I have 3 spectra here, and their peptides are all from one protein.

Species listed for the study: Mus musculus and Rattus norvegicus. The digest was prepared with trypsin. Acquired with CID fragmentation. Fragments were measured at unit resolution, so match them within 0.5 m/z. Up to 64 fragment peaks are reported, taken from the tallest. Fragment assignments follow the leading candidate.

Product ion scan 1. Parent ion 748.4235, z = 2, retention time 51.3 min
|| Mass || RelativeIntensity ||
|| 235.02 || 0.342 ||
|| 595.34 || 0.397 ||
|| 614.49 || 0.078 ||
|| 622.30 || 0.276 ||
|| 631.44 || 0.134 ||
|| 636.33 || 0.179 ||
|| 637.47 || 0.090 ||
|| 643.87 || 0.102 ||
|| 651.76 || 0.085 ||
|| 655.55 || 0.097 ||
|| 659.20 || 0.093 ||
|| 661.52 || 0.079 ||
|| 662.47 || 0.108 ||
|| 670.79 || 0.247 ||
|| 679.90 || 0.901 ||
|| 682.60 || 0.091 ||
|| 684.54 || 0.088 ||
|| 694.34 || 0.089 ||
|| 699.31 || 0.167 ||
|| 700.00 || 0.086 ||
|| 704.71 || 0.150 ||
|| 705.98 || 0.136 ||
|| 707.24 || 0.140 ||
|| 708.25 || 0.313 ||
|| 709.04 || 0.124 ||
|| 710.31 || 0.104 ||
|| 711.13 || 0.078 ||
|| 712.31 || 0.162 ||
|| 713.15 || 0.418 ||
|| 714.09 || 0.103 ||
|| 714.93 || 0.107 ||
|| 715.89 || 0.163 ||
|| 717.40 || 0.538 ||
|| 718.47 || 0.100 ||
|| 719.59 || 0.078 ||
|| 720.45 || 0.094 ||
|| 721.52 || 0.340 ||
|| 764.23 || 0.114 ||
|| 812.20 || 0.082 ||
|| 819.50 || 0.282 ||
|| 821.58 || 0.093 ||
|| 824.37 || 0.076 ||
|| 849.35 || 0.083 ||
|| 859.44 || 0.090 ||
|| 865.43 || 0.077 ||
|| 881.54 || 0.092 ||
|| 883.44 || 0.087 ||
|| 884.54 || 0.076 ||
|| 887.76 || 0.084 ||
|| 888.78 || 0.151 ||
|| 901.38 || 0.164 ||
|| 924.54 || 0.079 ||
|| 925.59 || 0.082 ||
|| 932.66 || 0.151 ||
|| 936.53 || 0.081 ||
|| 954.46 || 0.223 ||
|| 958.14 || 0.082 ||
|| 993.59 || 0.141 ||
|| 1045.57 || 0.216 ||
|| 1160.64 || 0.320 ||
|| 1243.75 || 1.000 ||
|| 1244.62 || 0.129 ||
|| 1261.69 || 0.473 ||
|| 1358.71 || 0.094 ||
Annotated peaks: y5 at 595.34, y7 +SH at 819.50, y8 +L at 932.66, y9 +L at 1045.57, y10 +D at 1160.64, y11 +T at 1261.69, y11^2 at 631.44, y12 +P at 1358.71, y12^2 at 679.90, b2 +HP at 235.02, b7 at 764.23, b8 +H at 901.38, b12^2 at 661.52, b8-H2O at 883.44
Peptide: HPTDLLSHPLPLR [near certain]

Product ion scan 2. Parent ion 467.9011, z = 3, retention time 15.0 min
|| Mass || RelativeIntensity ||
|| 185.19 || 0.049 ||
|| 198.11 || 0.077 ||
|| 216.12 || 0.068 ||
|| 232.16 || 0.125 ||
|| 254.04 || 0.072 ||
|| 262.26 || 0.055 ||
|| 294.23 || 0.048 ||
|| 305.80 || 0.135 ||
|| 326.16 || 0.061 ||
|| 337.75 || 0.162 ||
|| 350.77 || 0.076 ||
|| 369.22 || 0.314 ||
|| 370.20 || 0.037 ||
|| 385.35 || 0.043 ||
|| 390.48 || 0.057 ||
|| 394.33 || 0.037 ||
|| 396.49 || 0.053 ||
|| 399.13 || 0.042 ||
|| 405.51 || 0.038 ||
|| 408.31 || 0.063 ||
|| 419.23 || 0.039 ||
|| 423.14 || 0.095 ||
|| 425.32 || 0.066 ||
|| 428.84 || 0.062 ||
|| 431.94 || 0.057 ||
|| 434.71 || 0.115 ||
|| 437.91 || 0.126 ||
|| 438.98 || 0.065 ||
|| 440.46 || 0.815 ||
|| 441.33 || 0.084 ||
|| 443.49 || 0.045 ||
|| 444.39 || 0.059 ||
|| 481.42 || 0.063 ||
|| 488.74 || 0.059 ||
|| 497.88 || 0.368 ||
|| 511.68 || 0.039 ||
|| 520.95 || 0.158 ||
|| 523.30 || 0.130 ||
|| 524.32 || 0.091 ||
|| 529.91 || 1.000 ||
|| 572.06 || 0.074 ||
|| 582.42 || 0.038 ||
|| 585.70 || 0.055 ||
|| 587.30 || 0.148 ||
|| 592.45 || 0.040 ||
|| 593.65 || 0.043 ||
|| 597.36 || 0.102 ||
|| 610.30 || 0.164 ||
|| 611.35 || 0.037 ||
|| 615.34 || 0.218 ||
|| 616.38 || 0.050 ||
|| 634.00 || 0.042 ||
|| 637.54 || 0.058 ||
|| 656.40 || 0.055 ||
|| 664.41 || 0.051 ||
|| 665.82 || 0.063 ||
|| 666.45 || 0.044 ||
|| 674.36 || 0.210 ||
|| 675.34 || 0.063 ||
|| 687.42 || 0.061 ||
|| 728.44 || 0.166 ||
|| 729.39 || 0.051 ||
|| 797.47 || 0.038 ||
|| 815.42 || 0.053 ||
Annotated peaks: y2 +GR at 232.16, y3 +H at 369.22, y4 +A at 440.46, y5 +M[Oxidation] at 587.30, y6 +S at 674.36, y6^2 at 337.75, y7^2 +L at 394.33, y8^2 +S at 437.91, y10^2 +PS at 529.91, y13^2 +GSK at 665.82, b3 +AGS at 216.12, b7 at 615.34, b8 +L at 728.44, b9 +S at 815.42, b9^2 at 408.31, y10-H2O^2 at 520.95, b3-H2O at 198.11, b4-H2O at 326.16, b7-H2O at 597.36, b9-H2O at 797.47, y4-NH3 or b5-H2O at 423.14, y3 M+1 at 370.20, b7 M+1 at 616.38, y6 M+1 at 675.34, b8 M+1 at 729.39
Peptide: AGSKPSSLSM[Oxidation]AHGR [near certain]

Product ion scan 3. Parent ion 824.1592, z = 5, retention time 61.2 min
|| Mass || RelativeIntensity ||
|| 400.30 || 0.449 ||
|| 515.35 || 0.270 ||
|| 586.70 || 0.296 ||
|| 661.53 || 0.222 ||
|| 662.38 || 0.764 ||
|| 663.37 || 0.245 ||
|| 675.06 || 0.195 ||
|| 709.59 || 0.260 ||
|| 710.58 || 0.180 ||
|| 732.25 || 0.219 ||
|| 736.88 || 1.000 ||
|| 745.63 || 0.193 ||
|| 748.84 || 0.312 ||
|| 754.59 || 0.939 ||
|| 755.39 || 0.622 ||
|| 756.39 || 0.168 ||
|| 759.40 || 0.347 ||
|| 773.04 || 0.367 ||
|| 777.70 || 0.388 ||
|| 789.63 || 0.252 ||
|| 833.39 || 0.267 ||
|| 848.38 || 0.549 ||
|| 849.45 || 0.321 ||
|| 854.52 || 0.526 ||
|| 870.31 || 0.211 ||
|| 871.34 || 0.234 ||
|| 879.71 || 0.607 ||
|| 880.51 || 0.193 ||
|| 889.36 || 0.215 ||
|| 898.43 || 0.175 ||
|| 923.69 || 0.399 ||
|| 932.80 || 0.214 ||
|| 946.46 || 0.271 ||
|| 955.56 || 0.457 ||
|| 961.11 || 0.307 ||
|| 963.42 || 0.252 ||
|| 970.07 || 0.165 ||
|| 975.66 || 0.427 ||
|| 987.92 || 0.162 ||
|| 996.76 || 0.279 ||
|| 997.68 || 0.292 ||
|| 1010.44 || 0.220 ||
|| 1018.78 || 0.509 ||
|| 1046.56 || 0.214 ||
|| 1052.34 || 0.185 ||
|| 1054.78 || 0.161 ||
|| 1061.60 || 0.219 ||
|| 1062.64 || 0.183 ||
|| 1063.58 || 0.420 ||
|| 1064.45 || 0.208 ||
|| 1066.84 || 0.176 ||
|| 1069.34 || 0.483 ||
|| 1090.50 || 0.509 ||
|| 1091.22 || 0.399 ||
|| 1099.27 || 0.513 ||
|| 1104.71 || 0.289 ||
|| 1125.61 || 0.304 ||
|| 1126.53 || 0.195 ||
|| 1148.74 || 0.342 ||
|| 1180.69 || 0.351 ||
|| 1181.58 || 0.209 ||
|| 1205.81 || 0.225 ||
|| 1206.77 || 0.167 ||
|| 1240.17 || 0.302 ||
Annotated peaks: y3 +KPR at 400.30, y4 +D at 515.35, y5 +F at 662.38, y6 +W at 848.38, y7 +D at 963.42, y15^2 at 961.11, y16^2 +A at 996.76, y18^2 +SE at 1104.71, y18^3 at 736.88, y20^2 +SD at 1205.81, y22^3 +VV at 870.31, y23^3 +C[Carbamidomethyl] at 923.69, b8 at 1010.44, b9 +D at 1125.61, b14^2 at 854.52, b16^2 +SD at 955.56, b18^2 +SE at 1063.58, b18^3 at 709.59, b19^2 +A at 1099.27, b20^2 +Y at 1180.69, b25^3 at 975.66, b26^3 +E at 1018.78, y7-NH3 or b16-H2O^2 at 946.46, b31^3 or b21-H2O^2 at 1240.17, y5 M+1 at 663.37, y6 M+1 at 849.45, b9 M+1 at 1126.53
Peptide: REEGYM[Oxidation]LDDSHC[Carbamidomethyl]VVSDSEAYHLGQEETDWFDKPR [near certain]

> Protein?
Protein bassoon (Bsn, O88737, Mus musculus).